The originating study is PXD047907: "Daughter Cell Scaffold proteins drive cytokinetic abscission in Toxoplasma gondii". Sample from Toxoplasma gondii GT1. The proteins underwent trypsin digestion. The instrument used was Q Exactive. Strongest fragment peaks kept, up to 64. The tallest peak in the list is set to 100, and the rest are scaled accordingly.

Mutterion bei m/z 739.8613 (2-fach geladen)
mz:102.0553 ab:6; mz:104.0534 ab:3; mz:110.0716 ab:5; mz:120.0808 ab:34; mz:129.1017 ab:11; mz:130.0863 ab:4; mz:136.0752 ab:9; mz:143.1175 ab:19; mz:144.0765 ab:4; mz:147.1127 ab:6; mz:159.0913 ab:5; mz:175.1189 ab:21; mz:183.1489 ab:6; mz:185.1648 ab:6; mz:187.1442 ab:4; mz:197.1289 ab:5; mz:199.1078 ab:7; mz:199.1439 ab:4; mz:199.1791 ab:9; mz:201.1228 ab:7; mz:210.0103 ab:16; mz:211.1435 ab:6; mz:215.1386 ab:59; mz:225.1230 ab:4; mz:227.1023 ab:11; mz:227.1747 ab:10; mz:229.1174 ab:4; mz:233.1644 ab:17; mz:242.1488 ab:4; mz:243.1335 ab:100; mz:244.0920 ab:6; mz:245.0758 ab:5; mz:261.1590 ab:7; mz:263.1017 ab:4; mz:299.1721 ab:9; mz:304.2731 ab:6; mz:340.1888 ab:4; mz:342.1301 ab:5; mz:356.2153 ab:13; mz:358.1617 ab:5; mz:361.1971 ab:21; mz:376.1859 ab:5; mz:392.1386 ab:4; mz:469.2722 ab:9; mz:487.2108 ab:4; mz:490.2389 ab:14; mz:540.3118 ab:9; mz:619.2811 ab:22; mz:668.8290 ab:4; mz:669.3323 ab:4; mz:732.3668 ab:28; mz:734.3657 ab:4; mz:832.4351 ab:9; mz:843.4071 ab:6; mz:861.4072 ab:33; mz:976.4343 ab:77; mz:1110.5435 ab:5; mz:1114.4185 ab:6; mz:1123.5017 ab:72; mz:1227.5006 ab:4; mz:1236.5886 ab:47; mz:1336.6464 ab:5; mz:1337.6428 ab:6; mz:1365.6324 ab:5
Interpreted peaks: 175.1189 [y1 +R]; 361.1971 [y2 +W]; 490.2389 [y3 +E]; 619.2811 [y4 +E]; 732.3668 [y5 +L]; 861.4072 [y6 +E]; 976.4343 [y7 +D]; 1123.5017 [y8 +F]; 1236.5886 [y9 +L]; 1365.6324 [y10 +E]; 243.1335 [b2 +LE]; 356.2153 [b3 +L]; 225.1230 [b2-H2O]; 215.1386 [a2]; 233.1644 [internal-LF-CO]; 245.0758 [internal-DE]; 261.1590 [internal-LF]; 263.1017 [internal-FD]; 358.1617 [internal-DEL]; 376.1859 [internal-LFD]; 102.0553 [imm E]; 120.0808 [imm F]; 159.0913 [imm W]
Matches:
1) LELFDELEEWR: secure, 99%
Modified residues: none
Calculated monoisotopic mass: 1477.7089 Da
Precursor error: -0.6 ppm
Cleavages seen: 10 of 10
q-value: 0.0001
Protein: [phosphatase 2A protein]-leucine-carboxy methyltransferase (TGGT1_237570, S7W5H7)
Residues: 398-408
Species: Toxoplasma gondii
Measured neutral mass: 1477.708 Da
Residues whose order the peaks leave open: none